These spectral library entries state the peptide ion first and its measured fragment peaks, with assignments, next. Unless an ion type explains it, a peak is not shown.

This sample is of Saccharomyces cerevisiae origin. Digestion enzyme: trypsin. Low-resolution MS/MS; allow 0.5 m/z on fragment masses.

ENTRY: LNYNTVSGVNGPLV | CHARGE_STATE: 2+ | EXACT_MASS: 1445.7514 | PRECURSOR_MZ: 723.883
mz  int [%]  Ion
328.3  32  y3
385.3  38  y4
499.3  62  y5
505.3  40  b4
598.4  26  y6
606.3  42  b5
638.4  15  y7-NH3
655.4  38  y7
656.4  18  y7 isotope
687.4  40  b6-H2O
688.4  41  b6-NH3
705.4  36  b6
714.9  19  precursor-H2O++
742.5  100  y8
743.4  21  y8 isotope
//
Conf.: firm

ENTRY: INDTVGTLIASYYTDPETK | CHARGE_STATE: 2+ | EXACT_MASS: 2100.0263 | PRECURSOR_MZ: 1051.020
mz  int [%]  Ion
474.3  49  y4
525.3  51  b5-H2O
543.3  100  b5
582.3  22  b6-H2O
589.3  69  y5
684.4  23  b7-NH3
690.4  22  y6
701.4  26  b7
814.5  70  b8
853.4  38  y7
910.5  22  b9-NH3
927.6  53  b9
998.6  28  b10
1016.5  43  y8
1042.1  50  precursor-H2O++
1103.5  37  y9
1174.6  33  y10
//
Conf.: firm

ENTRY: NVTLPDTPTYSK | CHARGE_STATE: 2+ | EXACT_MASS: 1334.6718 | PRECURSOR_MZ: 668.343
mz  int [%]  Ion
214.2  7  b2
287.2  3  a3
297.2  44  b3-H2O
315.2  17  b3
400.3  4  a4
410.3  38  b4-H2O
428.3  9  b4
454.8  24  y8++
511.3  6  y9++
595.3  18  y5
596.4  5  y5 isotope
659.4  12  precursor-H2O++
696.4  11  y6
811.4  7  y7
812.4  4  y7 isotope
891.5  4  y8-NH3
908.5  100  y8
909.5  63  y8 isotope
1021.6  10  y9
1022.6  7  y9 isotope
1122.6  19  y10
1123.6  14  y10 isotope
//
Conf.: firm

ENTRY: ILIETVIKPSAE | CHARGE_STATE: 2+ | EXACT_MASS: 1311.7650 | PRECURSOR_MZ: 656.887
mz  int [%]  Ion
227.2  32  b2
312.2  10  a3
340.3  28  b3
403.2  57  y4
404.2  16  y4 isotope
441.3  17  a4
469.3  32  b4
531.3  64  y5
532.3  20  y5 isotope
552.4  14  b5-H2O
570.4  12  b5
644.4  79  y6
645.4  43  y6 isotope
651.4  26  b6-H2O
669.5  17  b6
743.5  48  y7
844.5  100  y8
845.5  31  y8 isotope
955.6  10  y9-H2O
973.6  58  y9
974.6  29  y9 isotope
1086.7  14  y10
//
Conf.: firm

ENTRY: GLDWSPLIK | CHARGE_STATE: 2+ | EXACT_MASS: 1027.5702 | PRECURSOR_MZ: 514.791
mz  int [%]  Ion
268.2  32  b3-H2O
286.2  100  b3
373.2  17  y3
429.8  26  y7++
470.4  61  y4
471.4  14  y4 isotope
557.4  36  y5
656.3  21  b6
743.5  20  y6
840.5  14  y7-H2O
858.5  53  y7
859.5  27  y7 isotope
//
Conf.: firm